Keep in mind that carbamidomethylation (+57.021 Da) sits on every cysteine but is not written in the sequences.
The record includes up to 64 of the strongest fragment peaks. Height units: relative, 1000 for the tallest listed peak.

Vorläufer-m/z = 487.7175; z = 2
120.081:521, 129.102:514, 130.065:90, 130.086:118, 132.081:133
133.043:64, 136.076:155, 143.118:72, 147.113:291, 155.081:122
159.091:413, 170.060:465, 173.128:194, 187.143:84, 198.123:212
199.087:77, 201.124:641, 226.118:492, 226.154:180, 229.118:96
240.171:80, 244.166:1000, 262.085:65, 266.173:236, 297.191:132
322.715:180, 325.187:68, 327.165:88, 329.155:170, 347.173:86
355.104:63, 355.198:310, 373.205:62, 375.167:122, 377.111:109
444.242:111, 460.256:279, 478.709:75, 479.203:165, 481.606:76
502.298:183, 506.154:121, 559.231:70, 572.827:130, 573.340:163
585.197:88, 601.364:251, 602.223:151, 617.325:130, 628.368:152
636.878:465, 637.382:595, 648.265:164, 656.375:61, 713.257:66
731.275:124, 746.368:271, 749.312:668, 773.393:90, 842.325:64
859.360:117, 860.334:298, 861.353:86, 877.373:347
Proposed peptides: {"PQTCDEPK": "99%"}
Modifications: only the fixed ones; Elemental formula: C39H63N11O16S; Monoisotopic mass: 973.4175 Da; Error: +3.0 ppm; Intensity explained: 41%; Protein match: Alpha-2-macroglobulin (A2M, P01023); Location: 1349-1356; Organism: Homo sapiens; Order taken from the database: C4-D5
Identified fragments: y1-H2O (129.102), y1-NH3 (130.086), imm C(cam) (133.043), y1 (147.113), a2 (198.123), b2 (226.118), y2-H2O (226.154), y2 (244.166), b3 (327.165), y3-H2O (355.198), y3 (373.205), internal TCD (377.111), precursor-H2O²⁺ (478.709), precursor-NH3²⁺ (479.203), internal TCDE (506.154), b5-NH3 (585.197), b5 (602.223), y5 (648.265), b6-H2O (713.257), y6 (749.312), y7-H2O (859.360), y7 (877.373)

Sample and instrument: Species of origin: Homo sapiens. The sample: material: L-PRF conditioned medium; extract: conditioned medium, 3 kDa ultrafiltration. For digestion, trypsin was used. Instrument: LTQ Orbitrap Elite, HCD.